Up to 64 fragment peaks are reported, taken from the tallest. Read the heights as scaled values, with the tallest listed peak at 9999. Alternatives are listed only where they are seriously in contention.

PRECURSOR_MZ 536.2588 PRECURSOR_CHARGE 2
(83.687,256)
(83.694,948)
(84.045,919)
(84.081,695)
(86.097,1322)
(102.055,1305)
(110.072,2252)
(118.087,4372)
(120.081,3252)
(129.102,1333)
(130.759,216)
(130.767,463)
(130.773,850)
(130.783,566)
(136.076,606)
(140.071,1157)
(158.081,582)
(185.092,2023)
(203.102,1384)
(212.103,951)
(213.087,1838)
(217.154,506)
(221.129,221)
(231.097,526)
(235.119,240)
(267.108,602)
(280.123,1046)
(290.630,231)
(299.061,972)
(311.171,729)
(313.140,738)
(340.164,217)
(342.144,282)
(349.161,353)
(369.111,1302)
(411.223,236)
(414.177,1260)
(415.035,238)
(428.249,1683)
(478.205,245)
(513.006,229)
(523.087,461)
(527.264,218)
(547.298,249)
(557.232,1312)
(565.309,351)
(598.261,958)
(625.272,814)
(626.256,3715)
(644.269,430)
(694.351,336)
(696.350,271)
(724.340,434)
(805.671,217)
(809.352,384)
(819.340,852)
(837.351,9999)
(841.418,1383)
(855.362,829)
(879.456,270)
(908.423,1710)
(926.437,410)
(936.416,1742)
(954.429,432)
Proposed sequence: ETFEHPNVV [confident]
Modifications: none; Formula: C48H70N12O16; Calculated monoisotopic mass: 1070.5033 Da; Error: -0.2 ppm; Matched intensity: 63%; Cleavages seen: 6 of 8; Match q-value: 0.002
Peak identities: 84.05 is imm. E-H2O; 102.06 is a1; 110.07 is imm. H; 118.09 is y1; 120.08 is imm. F; 203.10 is a2; 212.10 is internal PN; 213.09 is b2-H2O; 217.15 is y2; 231.10 is b2; 235.12 is internal HP; 267.11 is internal EH; 311.17 is internal PNV; 349.16 is internal HPN; 411.22 is y4-NH3; 414.18 is internal FEH; 428.25 is y4; 478.21 is internal EHPN; 565.31 is y5; 626.26 is b5-H2O; 644.27 is b5; 694.35 is y6; 837.35 is b7-H2O; 841.42 is y7; 855.36 is b7; 926.44 is a8; 936.42 is b8-H2O; 954.43 is b8

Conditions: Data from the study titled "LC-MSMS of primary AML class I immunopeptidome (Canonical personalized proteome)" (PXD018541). This one is from Homo sapiens. Experimental condition: material: leukemic blasts; clinical group: acute myeloid leukemia; extract: MHC class I peptides. Was there a digestion step? No, the peptides were measured without protease treatment. Spectra from Q Exactive HF.